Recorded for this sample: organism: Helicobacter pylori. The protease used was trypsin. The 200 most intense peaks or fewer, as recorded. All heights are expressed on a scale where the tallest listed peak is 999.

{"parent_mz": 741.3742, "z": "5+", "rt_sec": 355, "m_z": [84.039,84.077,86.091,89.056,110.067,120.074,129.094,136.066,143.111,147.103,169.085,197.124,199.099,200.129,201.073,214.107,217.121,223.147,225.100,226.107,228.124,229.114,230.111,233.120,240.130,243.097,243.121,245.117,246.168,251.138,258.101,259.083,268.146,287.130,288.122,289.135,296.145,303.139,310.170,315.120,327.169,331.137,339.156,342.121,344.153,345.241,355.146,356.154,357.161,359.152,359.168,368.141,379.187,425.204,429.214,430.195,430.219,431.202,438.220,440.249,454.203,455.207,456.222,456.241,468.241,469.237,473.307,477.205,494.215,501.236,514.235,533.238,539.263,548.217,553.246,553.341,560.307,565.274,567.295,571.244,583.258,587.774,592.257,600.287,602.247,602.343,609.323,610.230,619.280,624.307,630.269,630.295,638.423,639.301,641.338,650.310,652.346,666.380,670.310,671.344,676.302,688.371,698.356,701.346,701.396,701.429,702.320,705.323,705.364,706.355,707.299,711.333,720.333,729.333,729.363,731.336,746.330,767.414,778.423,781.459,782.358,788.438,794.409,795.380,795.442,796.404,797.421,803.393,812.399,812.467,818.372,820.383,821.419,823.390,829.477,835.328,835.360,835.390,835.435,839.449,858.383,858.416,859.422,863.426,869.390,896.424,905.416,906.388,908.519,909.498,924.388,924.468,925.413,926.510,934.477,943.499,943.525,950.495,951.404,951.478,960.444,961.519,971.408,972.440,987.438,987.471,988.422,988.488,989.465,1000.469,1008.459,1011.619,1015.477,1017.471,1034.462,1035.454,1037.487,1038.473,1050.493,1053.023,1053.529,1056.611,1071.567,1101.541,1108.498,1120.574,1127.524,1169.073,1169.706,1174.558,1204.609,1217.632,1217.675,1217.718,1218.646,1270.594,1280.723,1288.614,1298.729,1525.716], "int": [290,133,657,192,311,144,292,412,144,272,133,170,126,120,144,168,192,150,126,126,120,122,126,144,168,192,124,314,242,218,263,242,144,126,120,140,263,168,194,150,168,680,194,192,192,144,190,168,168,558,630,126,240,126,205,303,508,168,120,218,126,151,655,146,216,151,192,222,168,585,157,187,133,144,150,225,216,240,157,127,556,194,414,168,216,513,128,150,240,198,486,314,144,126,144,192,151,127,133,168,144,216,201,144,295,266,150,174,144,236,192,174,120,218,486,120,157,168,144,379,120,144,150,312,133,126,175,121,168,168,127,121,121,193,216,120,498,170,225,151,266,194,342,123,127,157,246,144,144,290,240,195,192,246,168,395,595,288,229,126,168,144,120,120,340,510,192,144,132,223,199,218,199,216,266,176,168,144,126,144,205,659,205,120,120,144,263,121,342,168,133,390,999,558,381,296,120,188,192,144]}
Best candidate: [Carbamidomethyl]-IC[Carbamidomethyl]VAEVEEIVPAGELDPDEIHLPGIYVQHIYK [40%]; alternatively something else [60%]
Observed mass: 3701.835 Da
Marked peaks: 310.170 y2+; 430.219 b3+; 630.295 b5+; 641.338 y16+++; 671.344 y5-NH3+; 688.371 y5+; 729.363 b6+; 835.435 y22+++; 858.416 b7+; 950.495 y7+; 961.519 y16++; 987.438 b8+; 1217.675 y10+